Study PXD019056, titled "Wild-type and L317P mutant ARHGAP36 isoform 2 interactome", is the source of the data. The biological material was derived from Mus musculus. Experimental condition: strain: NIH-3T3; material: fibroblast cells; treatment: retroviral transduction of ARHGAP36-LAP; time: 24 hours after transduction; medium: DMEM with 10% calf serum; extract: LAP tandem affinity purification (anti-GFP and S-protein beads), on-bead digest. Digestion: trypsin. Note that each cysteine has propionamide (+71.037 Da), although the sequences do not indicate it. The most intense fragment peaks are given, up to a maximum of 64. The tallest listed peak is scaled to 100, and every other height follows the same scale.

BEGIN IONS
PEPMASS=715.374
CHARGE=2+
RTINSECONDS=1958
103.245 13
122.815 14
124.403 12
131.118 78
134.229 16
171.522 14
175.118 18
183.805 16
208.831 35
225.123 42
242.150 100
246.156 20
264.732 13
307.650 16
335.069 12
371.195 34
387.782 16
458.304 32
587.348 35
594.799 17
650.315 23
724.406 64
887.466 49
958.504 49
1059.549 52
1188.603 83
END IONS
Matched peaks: {"242.150": "b2", "1188.603": "y10", "724.406": "y6", "1059.549": "y9", "958.504": "y8", "887.466": "y7", "225.123": "b2-NH3", "587.348": "y5", "371.195": "b3", "458.304": "y4", "650.315": "y11-NH3 2+", "246.156": "y2", "175.118": "y1", "594.799": "y10 2+"}
Peptide matches:
- LQETAYHELVAR (prob. 99%)
Modified residues: none | Chemical formula: C63H100N18O20 | Intensity explained: 71% | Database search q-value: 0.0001 | Measured neutral mass: 1428.733 Da | Order not shown by the fragments: L1-Q2, L9-V10